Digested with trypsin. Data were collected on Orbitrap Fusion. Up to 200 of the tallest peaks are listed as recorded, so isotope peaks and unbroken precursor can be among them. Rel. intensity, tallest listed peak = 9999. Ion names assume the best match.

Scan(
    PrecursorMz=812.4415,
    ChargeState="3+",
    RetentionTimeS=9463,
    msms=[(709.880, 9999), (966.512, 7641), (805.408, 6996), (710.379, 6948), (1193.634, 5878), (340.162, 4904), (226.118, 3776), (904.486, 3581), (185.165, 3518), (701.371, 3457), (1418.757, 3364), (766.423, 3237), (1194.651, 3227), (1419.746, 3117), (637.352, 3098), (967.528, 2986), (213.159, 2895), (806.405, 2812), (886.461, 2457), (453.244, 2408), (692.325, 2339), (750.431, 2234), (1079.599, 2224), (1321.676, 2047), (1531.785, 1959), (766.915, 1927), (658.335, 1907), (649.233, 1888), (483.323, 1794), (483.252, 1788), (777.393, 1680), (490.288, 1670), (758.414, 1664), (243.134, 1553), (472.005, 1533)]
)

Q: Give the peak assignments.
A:
| m/z | ion |
|---|---|
| 185.165 | a2 |
| 213.159 | b2 |
| 226.118 | int. PQ |
| 340.162 | int. PQN |
| 453.244 | int. LPQN |
| 490.288 | y4 |
| 637.352 | y5 |
| 658.335 | b6 |
| 701.371 | y12-NH3++ |
| 709.880 | y12++ |
| 710.379 | y12++ iso1 |
| 750.431 | y6 |
| 766.423 | y13++ |
| 805.408 | b7 |
| 806.405 | b7 iso1 |
| 886.461 | b8-H2O |
| 904.486 | b8 |
| 966.512 | y8 |
| 1079.599 | y9 |
| 1193.634 | y10 |
| 1321.676 | y11 |
| 1418.757 | y12 |

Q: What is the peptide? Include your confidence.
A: VITSEQFVLPQNLDTLFETIK (almost certain, 99%)

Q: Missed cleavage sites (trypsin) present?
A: Missed sites: 0.